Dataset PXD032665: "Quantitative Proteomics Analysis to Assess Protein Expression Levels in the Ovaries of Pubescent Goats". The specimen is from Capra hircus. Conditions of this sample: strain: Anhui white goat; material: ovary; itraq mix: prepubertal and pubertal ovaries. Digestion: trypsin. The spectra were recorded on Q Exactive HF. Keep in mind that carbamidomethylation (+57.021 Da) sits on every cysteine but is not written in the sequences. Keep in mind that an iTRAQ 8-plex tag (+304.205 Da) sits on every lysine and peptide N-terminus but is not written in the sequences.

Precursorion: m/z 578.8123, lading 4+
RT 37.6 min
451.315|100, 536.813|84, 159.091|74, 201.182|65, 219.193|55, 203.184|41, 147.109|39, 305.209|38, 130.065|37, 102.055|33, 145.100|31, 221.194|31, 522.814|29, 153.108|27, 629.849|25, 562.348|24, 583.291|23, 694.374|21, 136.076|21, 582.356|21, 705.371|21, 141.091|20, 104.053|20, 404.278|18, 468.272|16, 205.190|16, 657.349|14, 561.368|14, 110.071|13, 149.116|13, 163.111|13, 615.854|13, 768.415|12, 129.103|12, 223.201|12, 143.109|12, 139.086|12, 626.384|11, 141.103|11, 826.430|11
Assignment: YDGKWEVDEMK
Confidence: 0.99
Lower-ranked matches: none
Modified residues: only the fixed ones | Mass error: -3.7 ppm | Intensity explained: 42% | Backbone bonds with an ion: 7 of 10 | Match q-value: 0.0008 | Measured neutral mass: 2311.220 Da | Residues whose order the peaks leave open: D2-K4, D8-E9
What each peak is: y1+ at 451.315, y2+ at 582.356, y4+ at 826.430, b1+ at 468.272, b4++ at 536.813, b5++ at 629.849, b6++ at 694.374, imm(E) at 102.055, imm(M) at 104.053, imm(Y) at 136.076, imm(W) at 159.091, whole tag at 305.209